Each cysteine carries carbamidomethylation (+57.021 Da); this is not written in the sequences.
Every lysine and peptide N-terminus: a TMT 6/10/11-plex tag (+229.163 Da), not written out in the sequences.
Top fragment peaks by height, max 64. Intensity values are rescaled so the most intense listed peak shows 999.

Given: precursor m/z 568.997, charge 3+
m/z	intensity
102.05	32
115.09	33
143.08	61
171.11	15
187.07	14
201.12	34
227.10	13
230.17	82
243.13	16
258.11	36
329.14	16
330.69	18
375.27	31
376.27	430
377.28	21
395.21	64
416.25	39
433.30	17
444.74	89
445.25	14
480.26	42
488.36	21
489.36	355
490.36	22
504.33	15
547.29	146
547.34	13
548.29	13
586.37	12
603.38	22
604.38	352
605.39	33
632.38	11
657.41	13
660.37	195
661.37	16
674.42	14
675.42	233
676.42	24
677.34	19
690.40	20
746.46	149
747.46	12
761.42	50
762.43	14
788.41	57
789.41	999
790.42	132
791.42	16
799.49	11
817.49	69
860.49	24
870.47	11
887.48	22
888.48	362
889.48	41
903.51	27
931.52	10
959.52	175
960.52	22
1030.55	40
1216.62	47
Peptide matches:
- LM[Oxidation]NAAVALHVPPAR - 80%
Peak annotations:
y7(2+)	395.21
y9(2+)	480.26
b3	604.38
b3 M+1	605.39
b4	675.42
b5	746.46
b5 M+1	747.46
y7	789.41
y7 M+1	790.42
a6	817.49
y8	860.49
y9	959.52
y9 M+1	960.52
y10	1030.55

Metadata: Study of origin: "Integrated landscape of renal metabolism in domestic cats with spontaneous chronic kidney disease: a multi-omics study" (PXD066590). The sample under study is from Felis catus. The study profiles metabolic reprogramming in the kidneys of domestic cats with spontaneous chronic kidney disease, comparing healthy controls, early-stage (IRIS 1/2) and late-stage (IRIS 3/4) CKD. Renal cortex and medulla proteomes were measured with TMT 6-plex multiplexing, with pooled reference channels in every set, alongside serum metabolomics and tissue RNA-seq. Conditions of this sample: material: kidney cortex. Proteins were digested with trypsin. Instrument used: Orbitrap Fusion Lumos. Fragment m/z values are accurate only to about 0.5.